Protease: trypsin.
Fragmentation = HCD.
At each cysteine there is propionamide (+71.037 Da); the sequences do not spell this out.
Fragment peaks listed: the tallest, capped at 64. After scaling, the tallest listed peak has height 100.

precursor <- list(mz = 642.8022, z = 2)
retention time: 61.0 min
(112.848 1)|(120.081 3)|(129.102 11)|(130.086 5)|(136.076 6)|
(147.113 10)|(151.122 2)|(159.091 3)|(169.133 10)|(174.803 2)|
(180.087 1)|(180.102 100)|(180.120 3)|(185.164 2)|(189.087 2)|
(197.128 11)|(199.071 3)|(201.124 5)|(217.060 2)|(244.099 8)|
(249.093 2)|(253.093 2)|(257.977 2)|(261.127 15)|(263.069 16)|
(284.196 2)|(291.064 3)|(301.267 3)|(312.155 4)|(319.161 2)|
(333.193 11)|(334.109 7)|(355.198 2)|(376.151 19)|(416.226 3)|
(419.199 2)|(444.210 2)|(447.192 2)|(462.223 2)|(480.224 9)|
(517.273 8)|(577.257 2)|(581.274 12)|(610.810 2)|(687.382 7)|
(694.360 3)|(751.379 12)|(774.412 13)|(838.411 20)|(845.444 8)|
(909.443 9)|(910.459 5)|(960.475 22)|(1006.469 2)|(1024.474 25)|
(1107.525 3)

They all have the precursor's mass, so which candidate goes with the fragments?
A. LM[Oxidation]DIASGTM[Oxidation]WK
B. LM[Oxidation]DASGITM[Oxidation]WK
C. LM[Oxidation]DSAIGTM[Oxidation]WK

Option B. Matched b and y ion counts: 8 for A, 12 for B and 9 for C.

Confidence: confident, 99%
Peaks accounted for: [(129.102, "y1-H2O"), (130.086, "y1-NH3"), (147.113, "y1"), (159.091, "W immonium"), (197.128, "b2-CH4SO"), (261.127, "b2"), (312.155, "b3-CH4SO"), (333.193, "y2"), (334.109, "internal M[Oxidation]DA"), (376.151, "b3"), (416.226, "y3-CH4SO"), (447.192, "b4"), (480.224, "y3"), (517.273, "y4-CH4SO"), (577.257, "y10-H2O(2+)"), (581.274, "y4"), (687.382, "y6-CH4SO"), (694.360, "y5"), (751.379, "y6"), (774.412, "y7-CH4SO"), (838.411, "y7"), (909.443, "y8"), (960.475, "y9-CH4SO"), (1006.469, "y9-H2O"), (1024.474, "y9")]